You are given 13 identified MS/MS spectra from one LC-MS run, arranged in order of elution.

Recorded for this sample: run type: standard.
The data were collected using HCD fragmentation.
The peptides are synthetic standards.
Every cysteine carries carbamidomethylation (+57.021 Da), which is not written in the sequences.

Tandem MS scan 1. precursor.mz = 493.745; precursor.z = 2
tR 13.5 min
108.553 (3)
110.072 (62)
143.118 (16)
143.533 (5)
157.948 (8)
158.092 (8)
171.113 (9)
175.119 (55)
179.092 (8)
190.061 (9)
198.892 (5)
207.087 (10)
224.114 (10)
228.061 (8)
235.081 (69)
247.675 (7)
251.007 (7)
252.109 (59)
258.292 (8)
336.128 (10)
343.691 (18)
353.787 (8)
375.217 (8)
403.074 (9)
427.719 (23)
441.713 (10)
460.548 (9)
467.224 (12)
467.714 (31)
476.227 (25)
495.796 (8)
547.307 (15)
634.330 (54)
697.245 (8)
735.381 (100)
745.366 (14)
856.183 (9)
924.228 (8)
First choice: NHTSCLVR (98%)
Calculated monoisotopic mass: 985.4763 Da; Intensity explained: 62%; Order not shown by the fragments: N1-H2, C5-V7
Matched peaks: 175.119 (y1 +R); 547.307 (y4 +CLV); 634.330 (y5 +S); 735.381 (y6 +T); 252.109 (b2 +NH); 158.092 (y1-NH3); 427.719 (y7-H2O(2+)); 235.081 (b2-NH3); 336.128 (b3-NH3); 224.114 (a2); 110.072 (imm H)

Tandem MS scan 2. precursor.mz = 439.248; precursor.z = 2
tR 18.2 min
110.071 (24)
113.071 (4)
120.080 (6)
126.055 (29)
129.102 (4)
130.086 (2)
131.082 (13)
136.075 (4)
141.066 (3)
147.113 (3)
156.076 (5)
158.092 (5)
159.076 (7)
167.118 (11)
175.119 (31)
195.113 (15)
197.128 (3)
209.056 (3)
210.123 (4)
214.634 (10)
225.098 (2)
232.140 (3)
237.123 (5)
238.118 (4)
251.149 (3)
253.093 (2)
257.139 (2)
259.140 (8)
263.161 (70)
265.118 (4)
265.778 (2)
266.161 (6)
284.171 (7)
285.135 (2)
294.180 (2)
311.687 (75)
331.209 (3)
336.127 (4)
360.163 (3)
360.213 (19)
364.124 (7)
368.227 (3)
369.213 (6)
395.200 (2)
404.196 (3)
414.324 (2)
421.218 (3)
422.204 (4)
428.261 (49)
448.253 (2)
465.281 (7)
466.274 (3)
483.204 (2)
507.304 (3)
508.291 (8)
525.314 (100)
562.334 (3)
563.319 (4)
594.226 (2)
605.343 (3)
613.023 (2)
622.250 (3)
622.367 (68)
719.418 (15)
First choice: GTPPPPVGR (99%)
Calculated monoisotopic mass: 876.4818 Da; Intensity explained: 73%; Order not shown by the fragments: G1-T2
Matched peaks: 175.119 (y1 +R); 232.140 (y2 +G); 331.209 (y3 +V); 428.261 (y4 +P); 214.634 (y4(2+)); 525.314 (y5 +P); 263.161 (y5(2+)); 622.367 (y6 +P); 311.687 (y6(2+)); 719.418 (y7 +P); 360.213 (y7(2+)); 159.076 (b2 +GT); 158.092 (y1-NH3); 508.291 (y5-NH3); 605.343 (y6-NH3); 141.066 (b2-H2O); 238.118 (b3-H2O); 131.082 (a2); 167.118 (int. PP-CO); 195.113 (int. PP); 197.128 (int. PV); 294.180 (int. PPV); 448.253 (int. PPPVG)

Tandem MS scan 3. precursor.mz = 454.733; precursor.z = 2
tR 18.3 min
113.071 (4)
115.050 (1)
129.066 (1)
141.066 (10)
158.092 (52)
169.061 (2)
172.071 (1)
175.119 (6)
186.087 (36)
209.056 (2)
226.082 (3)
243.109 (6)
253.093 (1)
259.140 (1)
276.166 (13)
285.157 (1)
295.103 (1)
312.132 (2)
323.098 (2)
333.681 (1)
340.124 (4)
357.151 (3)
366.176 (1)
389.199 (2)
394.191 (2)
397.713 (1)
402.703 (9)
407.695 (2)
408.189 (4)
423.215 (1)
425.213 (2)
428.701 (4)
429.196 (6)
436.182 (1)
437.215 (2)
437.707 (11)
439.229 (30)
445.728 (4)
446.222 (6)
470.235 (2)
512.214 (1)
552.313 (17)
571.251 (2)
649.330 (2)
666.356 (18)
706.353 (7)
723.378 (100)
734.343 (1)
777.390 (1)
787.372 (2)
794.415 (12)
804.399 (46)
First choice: NAGNLYTR (99%)
Calculated monoisotopic mass: 907.4512 Da; Intensity explained: 74%; Order not shown by the fragments: none
Matched peaks: 175.119 (y1 +R); 276.166 (y2 +T); 439.229 (y3 +Y); 552.313 (y4 +L); 666.356 (y5 +N); 333.681 (y5(2+)); 723.378 (y6 +G); 794.415 (y7 +A); 397.713 (y7(2+)); 186.087 (b2 +NA); 243.109 (b3 +G); 357.151 (b4 +N); 470.235 (b5 +L); 734.343 (b7 +YT); 259.140 (y2-NH3); 649.330 (y5-NH3); 706.353 (y6-NH3); 777.390 (y7-NH3); 389.199 (y7-NH3(2+)); 169.061 (b2-NH3); 226.082 (b3-NH3); 340.124 (b4-NH3); 158.092 (a2); 445.728 (precursor-H2O(2+)); 446.222 (precursor-NH3(2+)); 129.066 (int. AG); 172.071 (int. GN); 285.157 (int. GNL)

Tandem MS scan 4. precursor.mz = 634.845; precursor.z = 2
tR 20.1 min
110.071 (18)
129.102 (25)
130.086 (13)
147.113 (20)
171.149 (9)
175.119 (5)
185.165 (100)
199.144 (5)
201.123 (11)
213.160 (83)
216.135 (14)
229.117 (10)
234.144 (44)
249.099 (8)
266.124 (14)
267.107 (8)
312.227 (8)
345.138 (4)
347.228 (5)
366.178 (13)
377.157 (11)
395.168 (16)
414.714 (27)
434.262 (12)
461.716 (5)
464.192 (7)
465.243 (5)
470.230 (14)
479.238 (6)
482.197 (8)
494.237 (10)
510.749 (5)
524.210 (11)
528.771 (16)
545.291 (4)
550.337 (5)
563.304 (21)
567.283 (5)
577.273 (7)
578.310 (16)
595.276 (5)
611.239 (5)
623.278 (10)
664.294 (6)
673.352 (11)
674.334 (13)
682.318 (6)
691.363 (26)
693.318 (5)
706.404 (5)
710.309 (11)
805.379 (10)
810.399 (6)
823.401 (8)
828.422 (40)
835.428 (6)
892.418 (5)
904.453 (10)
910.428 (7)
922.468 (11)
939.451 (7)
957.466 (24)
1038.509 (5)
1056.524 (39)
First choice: LVVEHQESLSK (99%)
Calculated monoisotopic mass: 1267.6772 Da; Intensity explained: 86%; Order not shown by the fragments: none
Matched peaks: 147.113 (y1 +K); 234.144 (y2 +S); 347.228 (y3 +L); 434.262 (y4 +S); 563.304 (y5 +E); 691.363 (y6 +Q); 828.422 (y7 +H); 414.714 (y7(2+)); 957.466 (y8 +E); 479.238 (y8(2+)); 1056.524 (y9 +V); 528.771 (y9(2+)); 578.310 (y10(2+) +V); 213.160 (b2 +LV); 312.227 (b3 +V); 835.428 (b7); 922.468 (b8 +S); 129.102 (y1-H2O); 130.086 (y1-NH3); 216.135 (y2-H2O); 545.291 (y5-H2O); 673.352 (y6-H2O); 674.334 (y6-NH3); 939.451 (y8-H2O); 470.230 (y8-H2O(2+)); 1038.509 (y9-H2O); 904.453 (b8-H2O); 185.165 (a2); 171.149 (int. VV-CO); 199.144 (int. VV); 201.123 (int. SL); 229.117 (int. VE); 249.099 (int. EH-H2O); 266.124 (int. HQ); 267.107 (int. EH); 345.138 (int. QES); 366.178 (int. VEH); 377.157 (int. EHQ-H2O); 395.168 (int. EHQ); 465.243 (int. VVEH); 482.197 (int. HQES); 494.237 (int. VEHQ); 524.210 (int. EHQE); 110.071 (imm H)

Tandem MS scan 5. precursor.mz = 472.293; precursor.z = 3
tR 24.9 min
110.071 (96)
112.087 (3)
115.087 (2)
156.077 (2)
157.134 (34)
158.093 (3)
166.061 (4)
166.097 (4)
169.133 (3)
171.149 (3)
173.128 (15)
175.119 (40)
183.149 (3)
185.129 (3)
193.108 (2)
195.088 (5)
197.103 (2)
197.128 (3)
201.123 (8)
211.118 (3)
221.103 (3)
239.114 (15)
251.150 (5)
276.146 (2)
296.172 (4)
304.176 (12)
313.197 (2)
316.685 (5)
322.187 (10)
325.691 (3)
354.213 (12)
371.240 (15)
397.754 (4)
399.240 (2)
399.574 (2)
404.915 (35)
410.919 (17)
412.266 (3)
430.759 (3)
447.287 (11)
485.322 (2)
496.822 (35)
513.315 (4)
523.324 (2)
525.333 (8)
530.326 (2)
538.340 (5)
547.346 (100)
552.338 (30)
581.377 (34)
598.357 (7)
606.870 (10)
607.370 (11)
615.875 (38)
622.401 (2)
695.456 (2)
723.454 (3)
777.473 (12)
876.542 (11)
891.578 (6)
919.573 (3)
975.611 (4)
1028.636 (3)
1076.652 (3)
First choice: AIHTVVGRPIPVR (99%)
Calculated monoisotopic mass: 1413.8569 Da; Intensity explained: 79%; Order not shown by the fragments: A1-I2, G7-R8, P9-I10, P11-V12
Matched peaks: 175.119 (y1 +R); 371.240 (y3 +PV); 581.377 (y5 +PI); 397.754 (y7(2+) +GR); 447.287 (y8(2+) +V); 496.822 (y9(2+) +V); 547.346 (y10(2+) +T); 615.875 (y11(2+) +H); 410.919 (y11(3+)); 185.129 (b2 +AI); 322.187 (b3 +H); 158.093 (y1-NH3); 354.213 (y3-NH3); 777.473 (y7-NH3); 876.542 (y8-NH3); 975.611 (y9-NH3); 1076.652 (y10-NH3); 538.340 (y10-H2O(2+)); 606.870 (y11-H2O(2+)); 304.176 (b3-H2O); 157.134 (a2); 169.133 (int. PV-CO); 173.128 (int. TV-CO); 197.128 (int. PV); 201.123 (int. TV); 211.118 (int. HT-CO); 221.103 (int. HT-H2O); 239.114 (int. HT); 251.150 (int. IH); 313.197 (int. VGR); 412.266 (int. VVGR); 110.071 (imm H); 112.087 (imm R-NH3); 607.370 (y11-H2O(2+) iso1)

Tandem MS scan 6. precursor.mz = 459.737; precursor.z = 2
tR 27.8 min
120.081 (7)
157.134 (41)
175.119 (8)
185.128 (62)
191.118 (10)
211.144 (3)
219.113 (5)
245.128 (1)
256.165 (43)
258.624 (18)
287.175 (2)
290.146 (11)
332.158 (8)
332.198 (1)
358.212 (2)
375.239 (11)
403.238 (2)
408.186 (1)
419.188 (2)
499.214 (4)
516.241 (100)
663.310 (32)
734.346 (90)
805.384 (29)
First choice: LAAFPEDR (99%)
Calculated monoisotopic mass: 917.4607 Da; Intensity explained: 98%; Order not shown by the fragments: none
Matched peaks: 175.119 (y1 +R); 290.146 (y2 +D); 419.188 (y3 +E); 516.241 (y4 +P); 258.624 (y4(2+)); 663.310 (y5 +F); 332.158 (y5(2+)); 734.346 (y6 +A); 805.384 (y7 +A); 185.128 (b2 +LA); 256.165 (b3 +A); 403.238 (b4 +F); 499.214 (y4-NH3); 157.134 (a2); 375.239 (a4); 191.118 (int. AF-CO); 219.113 (int. AF); 245.128 (int. FP); 120.081 (imm F)

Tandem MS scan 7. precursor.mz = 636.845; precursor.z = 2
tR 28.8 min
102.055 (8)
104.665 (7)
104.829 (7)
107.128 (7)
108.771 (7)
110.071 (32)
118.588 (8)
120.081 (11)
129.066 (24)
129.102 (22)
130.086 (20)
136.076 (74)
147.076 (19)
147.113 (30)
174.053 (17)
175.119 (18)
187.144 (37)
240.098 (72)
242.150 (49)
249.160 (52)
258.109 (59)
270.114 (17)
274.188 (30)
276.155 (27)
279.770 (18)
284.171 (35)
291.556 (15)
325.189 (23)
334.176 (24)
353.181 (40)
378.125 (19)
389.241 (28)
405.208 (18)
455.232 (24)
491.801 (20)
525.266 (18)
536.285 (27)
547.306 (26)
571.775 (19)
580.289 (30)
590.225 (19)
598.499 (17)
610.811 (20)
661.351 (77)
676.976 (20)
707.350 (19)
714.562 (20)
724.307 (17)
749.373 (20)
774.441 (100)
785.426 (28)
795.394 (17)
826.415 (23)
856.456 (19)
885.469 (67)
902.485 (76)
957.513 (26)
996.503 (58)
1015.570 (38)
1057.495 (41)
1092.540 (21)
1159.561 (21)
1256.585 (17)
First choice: EQIQINSAIEK (99%)
Calculated monoisotopic mass: 1271.6721 Da; Intensity explained: 39%; Order not shown by the fragments: E1-Q2, S7-A8
Matched peaks: 147.113 (y1 +K); 276.155 (y2 +E); 389.241 (y3 +I); 547.306 (y5 +SA); 661.351 (y6 +N); 774.441 (y7 +I); 902.485 (y8 +Q); 1015.570 (y9 +I); 258.109 (b2 +EQ); 129.102 (y1-H2O); 130.086 (y1-NH3); 885.469 (y8-NH3); 240.098 (b2-H2O); 353.181 (b3-H2O); 795.394 (b7-H2O); 102.055 (a1)

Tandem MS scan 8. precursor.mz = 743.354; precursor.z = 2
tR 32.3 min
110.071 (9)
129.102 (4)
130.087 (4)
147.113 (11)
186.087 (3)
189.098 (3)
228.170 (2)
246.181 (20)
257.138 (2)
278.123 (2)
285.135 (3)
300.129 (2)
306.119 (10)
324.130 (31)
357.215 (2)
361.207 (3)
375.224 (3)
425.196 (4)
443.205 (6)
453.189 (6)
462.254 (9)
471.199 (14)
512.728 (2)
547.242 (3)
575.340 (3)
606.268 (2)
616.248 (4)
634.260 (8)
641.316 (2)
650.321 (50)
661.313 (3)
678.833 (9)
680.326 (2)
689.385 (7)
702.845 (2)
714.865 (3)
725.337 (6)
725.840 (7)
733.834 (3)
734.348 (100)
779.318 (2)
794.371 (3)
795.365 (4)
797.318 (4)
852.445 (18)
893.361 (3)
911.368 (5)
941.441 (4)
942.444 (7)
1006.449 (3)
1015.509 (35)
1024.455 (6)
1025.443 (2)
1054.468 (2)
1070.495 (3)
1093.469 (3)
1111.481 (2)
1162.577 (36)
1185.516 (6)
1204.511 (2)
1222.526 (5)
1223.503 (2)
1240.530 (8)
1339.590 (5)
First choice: EGHFYYNISEVK (99%)
Calculated monoisotopic mass: 1484.6936 Da; Intensity explained: 86%; Order not shown by the fragments: none
Matched peaks: 147.113 (y1 +K); 246.181 (y2 +V); 375.224 (y3 +E); 462.254 (y4 +S); 575.340 (y5 +I); 689.385 (y6 +N); 852.445 (y7 +Y); 1015.509 (y8 +Y); 1162.577 (y9 +F); 650.321 (y10(2+) +H); 678.833 (y11(2+) +G); 324.130 (b3 +EGH); 471.199 (b4 +F); 634.260 (b5 +Y); 797.318 (b6 +Y); 911.368 (b7 +N); 1024.455 (b8 +I); 512.728 (b8(2+)); 1111.481 (b9 +S); 1240.530 (b10 +E); 1339.590 (b11 +V); 129.102 (y1-H2O); 130.087 (y1-NH3); 228.170 (y2-H2O); 357.215 (y3-H2O); 641.316 (y10-H2O(2+)); 306.119 (b3-H2O); 453.189 (b4-H2O); 616.248 (b5-H2O); 779.318 (b6-H2O); 893.361 (b7-H2O); 1006.449 (b8-H2O); 1093.469 (b9-H2O); 547.242 (b9-H2O(2+)); 1222.526 (b10-H2O); 1223.503 (b10-NH3); 443.205 (a4); 606.268 (a5); 734.348 (precursor-H2O(2+)); 257.138 (int. HF-CO); 285.135 (int. HF); 110.071 (imm H)

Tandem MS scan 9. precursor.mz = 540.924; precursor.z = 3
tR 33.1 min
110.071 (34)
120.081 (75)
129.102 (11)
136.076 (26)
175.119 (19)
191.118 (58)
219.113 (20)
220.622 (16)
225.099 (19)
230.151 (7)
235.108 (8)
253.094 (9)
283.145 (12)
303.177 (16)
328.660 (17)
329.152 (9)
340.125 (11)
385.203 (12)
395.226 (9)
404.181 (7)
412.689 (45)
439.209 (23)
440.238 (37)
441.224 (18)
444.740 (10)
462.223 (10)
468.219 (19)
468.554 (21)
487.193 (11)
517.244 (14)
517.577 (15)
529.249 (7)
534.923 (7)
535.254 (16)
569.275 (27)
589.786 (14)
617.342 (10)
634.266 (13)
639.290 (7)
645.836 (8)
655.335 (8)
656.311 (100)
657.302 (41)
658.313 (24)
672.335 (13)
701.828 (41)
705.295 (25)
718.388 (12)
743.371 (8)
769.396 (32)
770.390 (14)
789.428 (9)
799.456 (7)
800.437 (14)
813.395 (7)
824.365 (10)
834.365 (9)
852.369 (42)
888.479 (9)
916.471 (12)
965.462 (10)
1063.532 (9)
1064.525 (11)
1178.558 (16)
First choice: AFSHDFFLSEHQR (99%)
Calculated monoisotopic mass: 1619.7481 Da; Intensity explained: 68%; Order not shown by the fragments: none
Matched peaks: 175.119 (y1 +R); 303.177 (y2 +Q); 440.238 (y3 +H); 220.622 (y3(2+)); 569.275 (y4 +E); 656.311 (y5 +S); 328.660 (y5(2+)); 769.396 (y6 +L); 385.203 (y6(2+)); 916.471 (y7 +F); 1063.532 (y8 +F); 1178.558 (y9 +D); 589.786 (y9(2+)); 658.313 (y10(2+) +H); 439.209 (y10(3+)); 701.828 (y11(2+) +S); 468.219 (y11(3+)); 517.244 (y12(3+) +F); 219.113 (b2 +AF); 705.295 (b6); 852.369 (b7 +F); 639.290 (y5-NH3); 834.365 (b7-H2O); 191.118 (a2); 534.923 (precursor-H2O(3+)); 225.099 (int. SH); 235.108 (int. FS); 253.094 (int. HD); 340.125 (int. SHD); 487.193 (int. FSHD); 110.071 (imm H); 120.081 (imm F); 468.554 (y11(3+) iso1); 517.577 (y12(3+) iso1)

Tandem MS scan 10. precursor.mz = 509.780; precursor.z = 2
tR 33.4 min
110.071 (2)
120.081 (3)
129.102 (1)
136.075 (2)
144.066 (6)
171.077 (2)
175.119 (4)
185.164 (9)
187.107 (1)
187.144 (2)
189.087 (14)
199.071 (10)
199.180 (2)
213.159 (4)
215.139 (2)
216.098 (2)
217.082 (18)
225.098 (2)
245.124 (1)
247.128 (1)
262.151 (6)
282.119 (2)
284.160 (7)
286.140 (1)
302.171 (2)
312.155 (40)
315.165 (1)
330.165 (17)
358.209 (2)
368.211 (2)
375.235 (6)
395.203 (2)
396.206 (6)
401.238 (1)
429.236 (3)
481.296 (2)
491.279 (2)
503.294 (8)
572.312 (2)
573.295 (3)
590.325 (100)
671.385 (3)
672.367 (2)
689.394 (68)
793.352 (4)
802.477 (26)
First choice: DTLVSQLSR (99%)
Calculated monoisotopic mass: 1017.5455 Da; Intensity explained: 88%; Order not shown by the fragments: D1-T2
Matched peaks: 175.119 (y1 +R); 262.151 (y2 +S); 375.235 (y3 +L); 503.294 (y4 +Q); 590.325 (y5 +S); 689.394 (y6 +V); 802.477 (y7 +L); 217.082 (b2 +DT); 330.165 (b3 +L); 429.236 (b4 +V); 245.124 (y2-NH3); 358.209 (y3-NH3); 572.312 (y5-H2O); 573.295 (y5-NH3); 671.385 (y6-H2O); 672.367 (y6-NH3); 199.071 (b2-H2O); 312.155 (b3-H2O); 189.087 (a2); 302.171 (a3); 401.238 (a4); 185.164 (int. LV-CO); 187.107 (int. VS); 187.144 (int. TL-CO); 213.159 (int. LV); 215.139 (int. TL); 216.098 (int. SQ); 315.165 (int. VSQ)

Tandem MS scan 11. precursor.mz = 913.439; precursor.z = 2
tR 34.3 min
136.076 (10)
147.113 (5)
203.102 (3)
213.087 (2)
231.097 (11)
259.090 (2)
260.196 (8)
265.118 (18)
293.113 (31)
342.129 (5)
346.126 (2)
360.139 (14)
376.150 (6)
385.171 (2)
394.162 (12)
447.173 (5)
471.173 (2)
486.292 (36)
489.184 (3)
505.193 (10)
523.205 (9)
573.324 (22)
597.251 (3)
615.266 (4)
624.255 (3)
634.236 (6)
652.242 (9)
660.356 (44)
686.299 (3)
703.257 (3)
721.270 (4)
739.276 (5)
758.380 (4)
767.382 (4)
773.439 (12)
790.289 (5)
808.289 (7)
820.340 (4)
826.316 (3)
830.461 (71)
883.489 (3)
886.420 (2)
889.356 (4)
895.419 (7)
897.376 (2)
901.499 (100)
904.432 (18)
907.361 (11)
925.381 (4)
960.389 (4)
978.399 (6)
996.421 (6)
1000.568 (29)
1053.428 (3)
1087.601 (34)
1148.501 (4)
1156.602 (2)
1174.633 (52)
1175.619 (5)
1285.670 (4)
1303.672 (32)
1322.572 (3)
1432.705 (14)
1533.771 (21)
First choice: YETEESSVAGLSSPELK (99%)
Calculated monoisotopic mass: 1824.8629 Da; Intensity explained: 93%; Order not shown by the fragments: Y1-E2, P14-E15
Matched peaks: 147.113 (y1 +K); 260.196 (y2 +L); 486.292 (y4 +PE); 573.324 (y5 +S); 660.356 (y6 +S); 773.439 (y7 +L); 830.461 (y8 +G); 901.499 (y9 +A); 1000.568 (y10 +V); 1087.601 (y11 +S); 1174.633 (y12 +S); 1303.672 (y13 +E); 1432.705 (y14 +E); 1533.771 (y15 +T); 767.382 (y15(2+)); 293.113 (b2 +YE); 394.162 (b3 +T); 523.205 (b4 +E); 652.242 (b5 +E); 739.276 (b6 +S); 826.316 (b7 +S); 925.381 (b8 +V); 996.421 (b9 +A); 1053.428 (b10 +G); 883.489 (y9-H2O); 1285.670 (y13-H2O); 758.380 (y15-H2O(2+)); 376.150 (b3-H2O); 505.193 (b4-H2O); 634.236 (b5-H2O); 721.270 (b6-H2O); 808.289 (b7-H2O); 907.361 (b8-H2O); 978.399 (b9-H2O); 1148.501 (b11-H2O); 1322.572 (b13-H2O); 265.118 (a2); 624.255 (a5); 904.432 (precursor-H2O(2+)); 203.102 (int. ET-CO); 213.087 (int. ET-H2O); 231.097 (int. ET); 342.129 (int. ETE-H2O); 346.126 (int. EES); 360.139 (int. ETE); 447.173 (int. TEES); 489.184 (int. ETEE); 136.076 (imm Y)

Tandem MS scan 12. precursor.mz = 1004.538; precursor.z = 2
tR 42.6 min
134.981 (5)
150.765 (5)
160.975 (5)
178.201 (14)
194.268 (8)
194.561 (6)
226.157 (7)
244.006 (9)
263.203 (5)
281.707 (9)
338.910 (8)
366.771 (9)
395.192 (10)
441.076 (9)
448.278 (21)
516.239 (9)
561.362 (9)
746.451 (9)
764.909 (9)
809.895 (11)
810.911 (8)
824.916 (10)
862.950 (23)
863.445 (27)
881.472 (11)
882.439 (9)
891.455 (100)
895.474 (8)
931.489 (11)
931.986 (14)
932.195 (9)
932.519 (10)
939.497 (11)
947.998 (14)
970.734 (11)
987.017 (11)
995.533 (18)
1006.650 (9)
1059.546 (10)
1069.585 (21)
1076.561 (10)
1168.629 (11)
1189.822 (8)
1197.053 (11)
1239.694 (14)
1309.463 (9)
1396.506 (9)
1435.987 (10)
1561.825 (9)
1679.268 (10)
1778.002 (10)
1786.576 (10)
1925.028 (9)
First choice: LLGPVCEAVHSHFLSLTK (99%)
Calculated monoisotopic mass: 2007.0612 Da; Intensity explained: 48%; Order not shown by the fragments: P4-E7, A8-V9, S11-F13, S15-T17
Matched peaks: 448.278 (y4); 561.362 (y5 +L); 932.519 (y8 +SHF); 1069.585 (y9 +H); 1239.694 (y11 +AV); 862.950 (y15(2+)); 891.455 (y16(2+) +G); 947.998 (y17(2+) +L); 939.497 (b9); 1076.561 (b10 +H); 931.489 (b17(2+)); 882.439 (y16-H2O(2+)); 995.533 (precursor-H2O(2+)); 863.445 (y15(2+) iso1); 931.986 (b17(2+) iso1)

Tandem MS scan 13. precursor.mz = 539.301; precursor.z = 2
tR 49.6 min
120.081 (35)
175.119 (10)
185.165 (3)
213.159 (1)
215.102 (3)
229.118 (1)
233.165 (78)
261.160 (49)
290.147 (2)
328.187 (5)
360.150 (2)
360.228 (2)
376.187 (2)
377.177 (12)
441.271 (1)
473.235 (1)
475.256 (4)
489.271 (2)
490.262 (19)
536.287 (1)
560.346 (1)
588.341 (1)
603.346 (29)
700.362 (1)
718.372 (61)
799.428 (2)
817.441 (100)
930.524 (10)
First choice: FLVDLLSDR (99%)
Calculated monoisotopic mass: 1076.5866 Da; Intensity explained: 99%; Order not shown by the fragments: none
Matched peaks: 175.119 (y1 +R); 290.147 (y2 +D); 377.177 (y3 +S); 490.262 (y4 +L); 603.346 (y5 +L); 718.372 (y6 +D); 817.441 (y7 +V); 930.524 (y8 +L); 261.160 (b2 +FL); 360.228 (b3 +V); 475.256 (b4 +D); 588.341 (b5 +L); 360.150 (y3-NH3); 473.235 (y4-NH3); 700.362 (y6-H2O); 799.428 (y7-H2O); 233.165 (a2); 560.346 (a5); 185.165 (int. LV-CO); 213.159 (int. LV); 215.102 (int. VD); 229.118 (int. DL); 328.187 (int. LVD); 441.271 (int. LVDL); 120.081 (imm F)